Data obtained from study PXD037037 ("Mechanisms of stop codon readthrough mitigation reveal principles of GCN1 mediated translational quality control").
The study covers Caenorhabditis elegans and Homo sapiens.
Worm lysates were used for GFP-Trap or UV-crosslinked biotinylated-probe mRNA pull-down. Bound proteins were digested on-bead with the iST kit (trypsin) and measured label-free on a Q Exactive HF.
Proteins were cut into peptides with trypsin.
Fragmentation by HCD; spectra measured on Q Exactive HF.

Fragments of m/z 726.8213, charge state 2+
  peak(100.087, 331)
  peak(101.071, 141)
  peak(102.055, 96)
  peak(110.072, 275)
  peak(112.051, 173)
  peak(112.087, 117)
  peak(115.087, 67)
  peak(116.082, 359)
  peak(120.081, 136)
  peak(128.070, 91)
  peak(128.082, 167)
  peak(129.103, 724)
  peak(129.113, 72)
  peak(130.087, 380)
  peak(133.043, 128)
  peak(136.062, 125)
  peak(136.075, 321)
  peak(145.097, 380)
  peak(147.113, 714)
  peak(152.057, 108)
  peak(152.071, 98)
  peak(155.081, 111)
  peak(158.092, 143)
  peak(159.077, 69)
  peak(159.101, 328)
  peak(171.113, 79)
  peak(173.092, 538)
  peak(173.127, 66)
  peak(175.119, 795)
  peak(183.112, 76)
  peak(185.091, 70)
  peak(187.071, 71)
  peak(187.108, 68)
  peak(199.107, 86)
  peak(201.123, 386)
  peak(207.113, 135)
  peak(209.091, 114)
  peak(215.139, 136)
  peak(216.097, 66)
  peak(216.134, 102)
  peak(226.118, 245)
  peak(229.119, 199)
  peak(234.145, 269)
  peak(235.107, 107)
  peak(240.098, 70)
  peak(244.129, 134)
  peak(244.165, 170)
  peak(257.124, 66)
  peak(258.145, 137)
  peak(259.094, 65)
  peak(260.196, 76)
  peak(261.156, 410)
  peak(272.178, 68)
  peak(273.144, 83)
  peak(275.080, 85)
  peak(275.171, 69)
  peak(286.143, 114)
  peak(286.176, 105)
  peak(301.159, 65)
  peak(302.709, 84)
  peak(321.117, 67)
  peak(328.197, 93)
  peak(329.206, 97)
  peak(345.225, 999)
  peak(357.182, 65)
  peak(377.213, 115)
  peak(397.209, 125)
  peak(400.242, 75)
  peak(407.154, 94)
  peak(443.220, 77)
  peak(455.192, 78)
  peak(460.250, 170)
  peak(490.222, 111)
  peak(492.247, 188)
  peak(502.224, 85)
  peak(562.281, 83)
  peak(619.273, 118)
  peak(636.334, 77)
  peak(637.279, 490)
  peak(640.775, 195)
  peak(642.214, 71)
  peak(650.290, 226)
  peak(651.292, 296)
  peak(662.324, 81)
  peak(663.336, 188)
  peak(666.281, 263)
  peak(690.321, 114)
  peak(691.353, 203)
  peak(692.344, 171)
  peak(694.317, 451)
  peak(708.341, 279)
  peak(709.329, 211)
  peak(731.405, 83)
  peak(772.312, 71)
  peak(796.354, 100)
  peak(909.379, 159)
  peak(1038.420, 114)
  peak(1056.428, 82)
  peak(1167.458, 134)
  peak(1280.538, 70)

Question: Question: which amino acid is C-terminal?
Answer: Lysine, K.

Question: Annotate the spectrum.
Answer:
y1 +K 147.113
y2 +S 234.145
y3 +Y 397.209
y6 +DME 772.312
y7 +H 909.379
y7^2 455.192
y8 +E 1038.420
y9 +E 1167.458
y10 +L 1280.538
y10^2 640.775
b2 +TA 173.092
b3 +L 286.176
b7 796.354
b9 +ME 1056.428
y1-18 129.103
y1-17 130.087
y2-18 216.134
b2-18 155.081
a2 145.097
imm(E) 102.055
imm(H) 110.072
imm(Y) 136.075

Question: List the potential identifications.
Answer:
1. TALEEHDMEYSK | 0.99

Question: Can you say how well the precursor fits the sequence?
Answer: Against the calculated m/z of 726.8192, the error is +2.9 ppm.